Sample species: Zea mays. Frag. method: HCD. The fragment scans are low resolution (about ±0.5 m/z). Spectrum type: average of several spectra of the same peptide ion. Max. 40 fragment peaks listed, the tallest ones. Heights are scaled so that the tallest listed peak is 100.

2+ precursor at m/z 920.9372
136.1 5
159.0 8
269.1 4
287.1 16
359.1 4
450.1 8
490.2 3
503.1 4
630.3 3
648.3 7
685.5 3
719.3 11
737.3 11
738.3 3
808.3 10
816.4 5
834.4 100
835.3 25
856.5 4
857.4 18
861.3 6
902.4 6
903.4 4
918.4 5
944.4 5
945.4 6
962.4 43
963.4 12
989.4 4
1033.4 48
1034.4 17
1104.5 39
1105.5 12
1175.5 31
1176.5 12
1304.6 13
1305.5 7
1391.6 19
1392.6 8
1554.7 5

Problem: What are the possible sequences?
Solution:
1) SAQYSEAAAQPTSTTTAR | 99%

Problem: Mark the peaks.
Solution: 834.4 [y8], 1033.4 [y10], 962.4 [y9], 1104.5 [y11], 1175.5 [y12], 835.3 [y8 isotope], 1391.6 [y14], 1034.4 [y10 isotope], 287.1 [b3], 1304.6 [y13], 1176.5 [y12 isotope], 1105.5 [y11 isotope], 963.4 [y9 isotope], 737.3 [b7 or y7], 719.3 [b7-H2O or y7-H2O], 808.3 [b8], 1392.6 [y14 isotope], 450.1 [b4], 159.0 [b2], 648.3 [b6-H2O], 1305.5 [y13 isotope], 861.3 [b9-H2O], 945.4 [y9-NH3], 1554.7 [y15], 816.4 [y8-H2O], 944.4 [y9-H2O], 136.1 [immonium Y], 269.1 [b3-H2O], 989.4 [b10-H2O]

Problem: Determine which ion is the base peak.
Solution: The ion observed at m/z 834.4 is y8. It represents the last 8 residues (PTSTTTAR), charge 1+.

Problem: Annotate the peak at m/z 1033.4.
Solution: m/z 1033.4 is due to y10, that is, the last 10 residues (AQPTSTTTAR), charge 1+.